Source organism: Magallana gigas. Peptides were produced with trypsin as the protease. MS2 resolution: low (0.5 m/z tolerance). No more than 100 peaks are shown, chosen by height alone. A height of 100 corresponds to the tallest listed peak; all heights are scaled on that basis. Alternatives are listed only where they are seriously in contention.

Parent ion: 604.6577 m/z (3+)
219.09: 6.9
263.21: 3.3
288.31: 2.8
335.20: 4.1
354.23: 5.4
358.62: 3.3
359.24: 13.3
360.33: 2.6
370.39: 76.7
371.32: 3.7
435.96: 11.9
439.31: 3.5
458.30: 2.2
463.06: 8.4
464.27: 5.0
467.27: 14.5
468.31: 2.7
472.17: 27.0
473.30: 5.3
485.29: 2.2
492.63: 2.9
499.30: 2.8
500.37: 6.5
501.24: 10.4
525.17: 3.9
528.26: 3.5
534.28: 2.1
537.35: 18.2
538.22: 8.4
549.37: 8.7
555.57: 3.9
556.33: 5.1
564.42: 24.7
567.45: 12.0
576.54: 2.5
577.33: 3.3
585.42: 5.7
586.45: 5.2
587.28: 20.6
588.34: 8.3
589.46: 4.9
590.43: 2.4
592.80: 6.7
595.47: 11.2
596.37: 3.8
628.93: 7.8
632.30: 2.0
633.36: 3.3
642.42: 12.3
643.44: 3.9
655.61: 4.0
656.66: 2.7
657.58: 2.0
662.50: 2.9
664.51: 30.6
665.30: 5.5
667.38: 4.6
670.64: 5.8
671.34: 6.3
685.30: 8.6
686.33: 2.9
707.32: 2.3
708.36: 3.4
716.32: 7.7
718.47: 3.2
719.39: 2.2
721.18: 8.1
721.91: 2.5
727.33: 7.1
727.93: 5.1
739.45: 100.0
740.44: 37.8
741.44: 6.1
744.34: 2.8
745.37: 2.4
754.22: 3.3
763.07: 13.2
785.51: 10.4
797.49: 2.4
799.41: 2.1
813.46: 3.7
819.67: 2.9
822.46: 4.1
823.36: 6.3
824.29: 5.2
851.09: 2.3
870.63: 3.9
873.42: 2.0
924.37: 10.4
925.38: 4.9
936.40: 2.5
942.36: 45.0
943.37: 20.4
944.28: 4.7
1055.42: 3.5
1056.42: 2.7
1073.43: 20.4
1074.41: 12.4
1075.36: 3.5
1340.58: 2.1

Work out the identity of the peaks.
288.31 y(2) | 359.24 y(3) | 585.42 y(5) | 642.42 y(6) | 739.45 y(7) | 370.39 y(7)^2+ | 870.63 y(8) | 435.96 y(8)^2+ | 500.37 y(9)^2+ | 564.42 y(10)^2+ | 628.93 y(11)^2+ | 664.51 y(12)^2+ | 721.18 y(13)^2+ | 785.51 y(14)^2+ | 485.29 b(4) | 556.33 b(5) | 685.30 b(6) | 813.46 b(7) | 942.36 b(8) | 1073.43 b(9) | 537.35 b(9)^2+ | 1340.58 b(12) | 727.33 b(13)^2+ | 763.07 b(14)^2+ | 567.45 y(5)-H2O | 467.27 b(4)-H2O | 924.37 b(8)-H2O | 1055.42 b(9)-H2O | 472.17 y(4) or b(8)^2+ | 360.33 y(3) iso1 | 468.31 b(4)-H2O iso1 | 643.44 y(6) iso1 | 686.33 b(6) iso1 | 740.44 y(7) iso1 | 943.37 b(8) iso1 | 1074.41 b(9) iso1

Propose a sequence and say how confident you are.
1) EIEIAEQEMPGLIALR (99%)

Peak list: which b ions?
b4, b5, b6, b7, b8, b9, b12, b13 and b14.